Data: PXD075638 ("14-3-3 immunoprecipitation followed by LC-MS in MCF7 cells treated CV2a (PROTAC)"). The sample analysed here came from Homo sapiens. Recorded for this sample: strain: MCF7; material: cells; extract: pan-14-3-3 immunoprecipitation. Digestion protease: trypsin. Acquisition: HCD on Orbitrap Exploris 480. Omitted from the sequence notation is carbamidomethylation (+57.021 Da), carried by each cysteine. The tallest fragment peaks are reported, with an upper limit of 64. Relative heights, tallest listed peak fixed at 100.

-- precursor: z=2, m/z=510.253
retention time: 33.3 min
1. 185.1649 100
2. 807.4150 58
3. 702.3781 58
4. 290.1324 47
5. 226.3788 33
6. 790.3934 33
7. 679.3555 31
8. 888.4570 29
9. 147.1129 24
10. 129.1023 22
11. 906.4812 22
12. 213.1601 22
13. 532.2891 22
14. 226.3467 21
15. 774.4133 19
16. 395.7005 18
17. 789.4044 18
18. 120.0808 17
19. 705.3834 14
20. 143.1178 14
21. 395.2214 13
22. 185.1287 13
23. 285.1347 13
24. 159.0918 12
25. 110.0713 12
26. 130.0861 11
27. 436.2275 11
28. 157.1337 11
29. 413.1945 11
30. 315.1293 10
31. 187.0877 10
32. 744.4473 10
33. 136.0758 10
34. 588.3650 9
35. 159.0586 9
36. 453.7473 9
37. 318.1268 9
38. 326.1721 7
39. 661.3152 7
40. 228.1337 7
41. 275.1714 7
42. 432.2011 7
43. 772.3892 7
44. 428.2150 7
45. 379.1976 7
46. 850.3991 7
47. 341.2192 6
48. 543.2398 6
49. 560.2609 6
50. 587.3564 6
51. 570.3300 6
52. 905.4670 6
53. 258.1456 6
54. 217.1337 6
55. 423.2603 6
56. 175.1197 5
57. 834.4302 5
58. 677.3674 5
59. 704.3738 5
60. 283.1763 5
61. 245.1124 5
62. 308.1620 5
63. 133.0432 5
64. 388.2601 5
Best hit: MWGEQLQK (high)
Monoisotopic mass: 1018.4906 Da
Share of listed intensity explained: 25%
Source protein: Synaptojanin-2 (SYNJ2, O15056)
Residues: 606-613
Neutral mass: 1018.491 Da
Order not shown by the fragments: G3-Q5
Annotation:
1. 185.1649 100 (unassigned)
2. 807.4150 58 (unassigned)
3. 702.3781 58 (y(6))
4. 290.1324 47 (a(2))
5. 226.3788 33 (unassigned)
6. 790.3934 33 (unassigned)
7. 679.3555 31 (unassigned)
8. 888.4570 29 (y(7))
9. 147.1129 24 (y(1))
10. 129.1023 22 (y(1)-H2O)
11. 906.4812 22 (unassigned)
12. 213.1601 22 (unassigned)
13. 532.2891 22 (unassigned)
14. 226.3467 21 (unassigned)
15. 774.4133 19 (unassigned)
16. 395.7005 18 (unassigned)
17. 789.4044 18 (unassigned)
18. 120.0808 17 (unassigned)
19. 705.3834 14 (unassigned)
20. 143.1178 14 (unassigned)
21. 395.2214 13 (unassigned)
22. 185.1287 13 (unassigned)
23. 285.1347 13 (unassigned)
24. 159.0918 12 (Imm-W)
25. 110.0713 12 (unassigned)
26. 130.0861 11 (y(1)-NH3)
27. 436.2275 11 (unassigned)
28. 157.1337 11 (unassigned)
29. 413.1945 11 (unassigned)
30. 315.1293 10 (int. GEQ)
31. 187.0877 10 (unassigned)
32. 744.4473 10 (unassigned)
33. 136.0758 10 (unassigned)
34. 588.3650 9 (unassigned)
35. 159.0586 9 (unassigned)
36. 453.7473 9 (unassigned)
37. 318.1268 9 (b(2))
38. 326.1721 7 (unassigned)
39. 661.3152 7 (unassigned)
40. 228.1337 7 (unassigned)
41. 275.1714 7 (y(2))
42. 432.2011 7 (unassigned)
43. 772.3892 7 (unassigned)
44. 428.2150 7 (int. GEQL)
45. 379.1976 7 (unassigned)
46. 850.3991 7 (unassigned)
47. 341.2192 6 (unassigned)
48. 543.2398 6 (unassigned)
49. 560.2609 6 (unassigned)
50. 587.3564 6 (unassigned)
51. 570.3300 6 (unassigned)
52. 905.4670 6 (unassigned)
53. 258.1456 6 (y(2)-NH3)
54. 217.1337 6 (unassigned)
55. 423.2603 6 (unassigned)
56. 175.1197 5 (unassigned)
57. 834.4302 5 (unassigned)
58. 677.3674 5 (unassigned)
59. 704.3738 5 (unassigned)
60. 283.1763 5 (unassigned)
61. 245.1124 5 (unassigned)
62. 308.1620 5 (unassigned)
63. 133.0432 5 (unassigned)
64. 388.2601 5 (y(3))